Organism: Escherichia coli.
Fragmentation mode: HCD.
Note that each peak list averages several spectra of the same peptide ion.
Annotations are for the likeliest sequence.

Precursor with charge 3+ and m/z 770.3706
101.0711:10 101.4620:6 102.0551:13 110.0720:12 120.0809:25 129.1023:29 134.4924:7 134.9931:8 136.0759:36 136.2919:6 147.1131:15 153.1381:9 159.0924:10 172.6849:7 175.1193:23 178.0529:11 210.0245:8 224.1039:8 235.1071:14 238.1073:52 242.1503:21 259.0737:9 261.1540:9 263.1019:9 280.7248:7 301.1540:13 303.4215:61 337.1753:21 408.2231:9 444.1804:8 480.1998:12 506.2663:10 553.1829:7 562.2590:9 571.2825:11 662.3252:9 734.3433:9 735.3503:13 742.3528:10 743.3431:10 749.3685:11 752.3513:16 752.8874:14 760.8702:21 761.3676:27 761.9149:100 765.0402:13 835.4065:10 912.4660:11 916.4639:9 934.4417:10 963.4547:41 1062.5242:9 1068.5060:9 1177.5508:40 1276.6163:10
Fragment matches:
  147.1131 y1 +K
  261.1540 y2 +N
  408.2231 y3 +F
  571.2825 y4 +Y
  734.3433 y5 +Y
  835.4065 y6 +T
  963.4547 y8 +GA
  1062.5242 y9 +V
  1177.5508 y10 +D
  742.3528 b7
  129.1023 y1-18
  102.0551 immonium E
  120.0809 immonium F
  136.0759 immonium Y
Suggested sequence: IGDEDLVNYIDVGATYYFNK
How sure: firm, 99%
Mods: none; Chemical formula: C106H153N23O35; Monoisotopic mass: 2308.0899 Da; Backbone bonds with an ion: 10 of 19; Source protein: Outer membrane porin PhoE (phoE, P02932); Taxon: Escherichia coli